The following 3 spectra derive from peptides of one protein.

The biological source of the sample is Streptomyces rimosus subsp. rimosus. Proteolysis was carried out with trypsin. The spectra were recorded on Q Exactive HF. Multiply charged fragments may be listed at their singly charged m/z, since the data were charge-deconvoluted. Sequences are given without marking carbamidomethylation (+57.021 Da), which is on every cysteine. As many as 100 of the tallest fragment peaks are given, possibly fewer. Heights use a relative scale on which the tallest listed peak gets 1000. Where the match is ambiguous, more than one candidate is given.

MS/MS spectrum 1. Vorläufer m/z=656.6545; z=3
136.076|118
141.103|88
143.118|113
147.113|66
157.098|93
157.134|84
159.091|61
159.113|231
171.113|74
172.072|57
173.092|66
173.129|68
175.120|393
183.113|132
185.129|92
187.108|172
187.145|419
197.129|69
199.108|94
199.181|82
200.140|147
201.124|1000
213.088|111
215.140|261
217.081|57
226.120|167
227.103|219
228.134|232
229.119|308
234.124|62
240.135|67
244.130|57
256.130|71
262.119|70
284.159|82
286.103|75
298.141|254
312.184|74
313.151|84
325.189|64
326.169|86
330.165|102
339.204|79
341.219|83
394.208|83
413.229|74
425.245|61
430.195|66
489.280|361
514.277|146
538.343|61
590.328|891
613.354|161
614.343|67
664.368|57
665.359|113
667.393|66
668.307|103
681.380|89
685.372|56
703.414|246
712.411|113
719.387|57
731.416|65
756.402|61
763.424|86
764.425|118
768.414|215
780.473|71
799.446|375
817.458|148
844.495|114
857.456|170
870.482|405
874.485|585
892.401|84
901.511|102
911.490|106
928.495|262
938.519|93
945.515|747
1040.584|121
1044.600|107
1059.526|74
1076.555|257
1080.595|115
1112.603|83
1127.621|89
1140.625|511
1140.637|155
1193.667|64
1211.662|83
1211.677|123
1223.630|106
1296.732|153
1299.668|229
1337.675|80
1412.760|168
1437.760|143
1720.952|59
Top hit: DLTDSVNFMAGNLTSQVR (99%)
Ions assigned: 201.124 is a_2 | 590.328 is y_5 | 945.515 is y_9 | 874.485 is y_8 | 175.120 is y_1 | 799.446 is y_7-H2O | 489.280 is y_4 | 229.119 is b_2 | 928.495 is y_9-NH3 | 1076.555 is y_10 | 703.414 is y_6 | 857.456 is y_8-NH3 | 817.458 is y_7 | 1223.630 is y_11 | 330.165 is b_3 | 892.401 is b_8 | 1337.675 is y_12 | 1059.526 is y_10-NH3

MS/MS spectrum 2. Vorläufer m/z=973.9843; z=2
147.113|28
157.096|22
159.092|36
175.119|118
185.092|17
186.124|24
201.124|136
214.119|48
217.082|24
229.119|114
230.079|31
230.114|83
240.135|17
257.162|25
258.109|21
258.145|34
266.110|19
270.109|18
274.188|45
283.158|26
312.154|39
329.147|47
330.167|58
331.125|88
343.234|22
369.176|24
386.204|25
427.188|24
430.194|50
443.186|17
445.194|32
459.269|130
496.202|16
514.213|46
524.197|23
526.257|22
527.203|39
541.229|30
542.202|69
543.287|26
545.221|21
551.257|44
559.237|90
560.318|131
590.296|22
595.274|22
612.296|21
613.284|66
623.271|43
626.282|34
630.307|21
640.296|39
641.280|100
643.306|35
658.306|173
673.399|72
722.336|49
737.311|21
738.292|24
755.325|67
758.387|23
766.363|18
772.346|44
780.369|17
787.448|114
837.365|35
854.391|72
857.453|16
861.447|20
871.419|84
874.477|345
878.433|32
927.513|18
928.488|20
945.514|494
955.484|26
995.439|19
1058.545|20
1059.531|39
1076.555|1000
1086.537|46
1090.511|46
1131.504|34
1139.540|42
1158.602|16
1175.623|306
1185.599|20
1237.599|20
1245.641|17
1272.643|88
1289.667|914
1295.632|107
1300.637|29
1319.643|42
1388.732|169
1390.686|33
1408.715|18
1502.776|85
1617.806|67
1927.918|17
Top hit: DLTDNVNVMASNLTGQVR (99%)
Ions assigned: 1076.555 is y_10 | 1289.667 is y_12 | 945.514 is y_9 | 874.477 is y_8 | 1175.623 is y_11 | 658.306 is b_6 | 1388.732 is y_13 | 201.124 is a_2 | 560.318 is y_5 | 459.269 is y_4 | 175.119 is y_1 | 229.119 is b_2 | 787.448 is y_7 | 641.280 is b_6-NH3 | 559.237 is b_5 | 331.125 is int(TDN) | 1272.643 is y_12-NH3 | 1502.776 is y_14 | 871.419 is b_8 | 854.391 is b_8-NH3 | 673.399 is y_6 | 755.325 is b_7-NH3 | 1617.806 is y_15 | 330.167 is b_3 | 430.194 is int(TDNV) | 214.119 is int(NV) | 329.147 is int(DNV) | 274.188 is y_2 | 772.346 is b_7 | 1059.531 is y_10-NH3 | 312.154 is b_3-H2O | 640.296 is b_6-H2O | 445.194 is b_4 | 230.079 is int(DN) | 541.229 is b_5-H2O | 543.287 is y_5-NH3 | 257.162 is y_2-NH3 | 386.204 is int(ASNL) | 186.124 is int(NV-CO) | 217.082 is int(TD) | 427.188 is b_4-H2O | 630.307 is a_6 | 928.488 is y_9-NH3 | 1058.545 is y_10-H2O | 443.186 is int(DNVN) | 1158.602 is y_11-NH3 | 857.453 is y_8-NH3

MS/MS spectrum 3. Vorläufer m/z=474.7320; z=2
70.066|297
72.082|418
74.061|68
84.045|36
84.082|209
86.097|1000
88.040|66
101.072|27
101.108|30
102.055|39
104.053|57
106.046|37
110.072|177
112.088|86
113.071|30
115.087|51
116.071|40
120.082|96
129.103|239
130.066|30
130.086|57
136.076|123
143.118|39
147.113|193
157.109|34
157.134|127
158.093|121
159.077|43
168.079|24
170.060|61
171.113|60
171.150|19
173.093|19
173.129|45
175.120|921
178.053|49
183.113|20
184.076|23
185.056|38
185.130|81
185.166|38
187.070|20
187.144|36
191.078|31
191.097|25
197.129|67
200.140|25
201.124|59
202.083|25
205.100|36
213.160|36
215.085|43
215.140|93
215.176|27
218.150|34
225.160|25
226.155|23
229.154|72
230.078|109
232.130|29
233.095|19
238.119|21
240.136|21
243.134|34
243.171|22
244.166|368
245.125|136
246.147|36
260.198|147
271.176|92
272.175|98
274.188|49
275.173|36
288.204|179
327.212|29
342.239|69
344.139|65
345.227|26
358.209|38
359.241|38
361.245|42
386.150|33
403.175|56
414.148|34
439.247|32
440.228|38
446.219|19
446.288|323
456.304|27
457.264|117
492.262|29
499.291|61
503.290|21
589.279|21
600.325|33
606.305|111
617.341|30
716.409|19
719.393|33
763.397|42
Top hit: DNINSMVR (98%)
Ions assigned: 86.097 is L/I immonium | 175.120 is y_1 | 72.082 is V immonium | 158.093 is y_1-NH3 | 606.305 is y_5 | 230.078 is b_2 | 112.088 is R-NH3 immonium | 88.040 is a_1 | 104.053 is M immonium | 274.188 is y_2 | 157.109 is y_1-H2O | 719.393 is y_6 | 492.262 is y_4 | 202.083 is a_2 | 238.119 is y_4-NH3++ | 589.279 is y_5-NH3

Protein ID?
histidine kinase (barA1, A0ABY3YRU7).

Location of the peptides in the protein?
DLTDSVNFMAGNLTSQVR (196-213), DLTDNVNVMASNLTGQVR (380-397), DNINSMVR (612-619).

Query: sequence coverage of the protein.
The peptides cover 44 of the 1430 residues, i.e. 3%.